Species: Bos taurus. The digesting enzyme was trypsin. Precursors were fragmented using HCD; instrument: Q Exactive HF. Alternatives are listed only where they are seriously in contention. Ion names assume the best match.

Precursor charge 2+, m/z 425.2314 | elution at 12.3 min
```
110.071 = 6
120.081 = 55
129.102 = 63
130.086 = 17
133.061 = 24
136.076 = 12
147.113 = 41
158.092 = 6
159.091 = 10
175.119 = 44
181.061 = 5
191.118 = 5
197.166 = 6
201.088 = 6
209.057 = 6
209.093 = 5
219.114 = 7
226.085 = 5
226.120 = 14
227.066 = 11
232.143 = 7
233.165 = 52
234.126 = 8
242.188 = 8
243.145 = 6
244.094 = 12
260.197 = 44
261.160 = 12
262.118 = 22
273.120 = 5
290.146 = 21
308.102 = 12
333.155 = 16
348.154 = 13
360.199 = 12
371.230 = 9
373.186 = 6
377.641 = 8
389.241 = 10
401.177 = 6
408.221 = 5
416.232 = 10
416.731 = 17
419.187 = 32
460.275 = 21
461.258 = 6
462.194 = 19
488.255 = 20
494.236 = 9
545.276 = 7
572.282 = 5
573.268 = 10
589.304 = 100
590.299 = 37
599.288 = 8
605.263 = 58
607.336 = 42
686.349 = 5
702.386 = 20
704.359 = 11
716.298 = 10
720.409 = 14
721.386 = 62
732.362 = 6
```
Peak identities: y1 at 175.119, y2 at 232.143, y3 at 360.199, y4 at 488.255, y5 at 589.304, y6 at 702.386, b2 at 261.160, y1-NH3 at 158.092, y5-NH3 at 572.282, b2-H2O at 243.145, a2 at 233.165, precursor-H2O 2+ at 416.232, Imm-F at 120.081
Rank 1: FLTQQGR
How sure: confident
Modifications: none | Formula: C37H60N12O11 | Theoretical neutral mass: 848.4505 Da | Precursor error: -2.6 ppm | Matched intensity: 30% | Backbone bonds with an ion: 6 of 6 | Source protein: Craniofacial development protein 2 (CFDP2, O02751) | Location: 174-180 | Protein's organism: Bos taurus | Residues whose order the peaks leave open: none